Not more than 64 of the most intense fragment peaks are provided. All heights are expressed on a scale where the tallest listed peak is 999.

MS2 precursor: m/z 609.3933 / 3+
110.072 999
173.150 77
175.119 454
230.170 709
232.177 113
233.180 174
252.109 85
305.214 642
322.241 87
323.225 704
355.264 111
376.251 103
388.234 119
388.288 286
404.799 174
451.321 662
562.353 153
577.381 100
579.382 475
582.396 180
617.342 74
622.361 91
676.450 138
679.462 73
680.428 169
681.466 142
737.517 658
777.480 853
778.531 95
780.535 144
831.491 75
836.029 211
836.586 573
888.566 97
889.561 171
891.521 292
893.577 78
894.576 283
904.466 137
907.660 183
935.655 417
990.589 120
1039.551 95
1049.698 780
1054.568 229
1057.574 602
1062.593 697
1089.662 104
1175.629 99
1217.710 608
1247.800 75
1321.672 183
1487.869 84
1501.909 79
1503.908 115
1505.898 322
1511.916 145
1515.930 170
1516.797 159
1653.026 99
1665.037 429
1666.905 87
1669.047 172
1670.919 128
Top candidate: (+304.21)-K(+304.21)VVNPTQK(+304.21) - 0.99
Chemical formula: C64[13C]21H147N15[15N]6O21 | Calculated mass: 1825.1607 Da | Bond coverage: 7 of 7 | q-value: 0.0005 | Observed mass: 1825.158 Da | Cleavage: one end was not made by the enzyme | Order not fixed by the main ion series: none
Peak assignments: 451.321 y1 +K(+304.21), 579.382 y2 +Q, 680.428 y3 +T, 777.480 y4 +P, 891.521 y5 +N, 990.589 y6 +V, 1089.662 y7 +V, 737.517 b1 +(+304.21)-K(+304.21), 836.586 b2 +V, 935.655 b3 +V, 1049.698 b4 +N, 1247.800 b6 +PT, 562.353 y2-NH3, 907.660 a3, 305.214 intact tag

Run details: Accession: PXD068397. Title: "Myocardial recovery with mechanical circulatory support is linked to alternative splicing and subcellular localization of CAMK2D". Sample: Homo sapiens. Enzymatic digestion was performed using trypsin. Data acquired on Q Exactive HF-X. Multiply charged fragments may be listed at their singly charged m/z, since the data were charge-deconvoluted.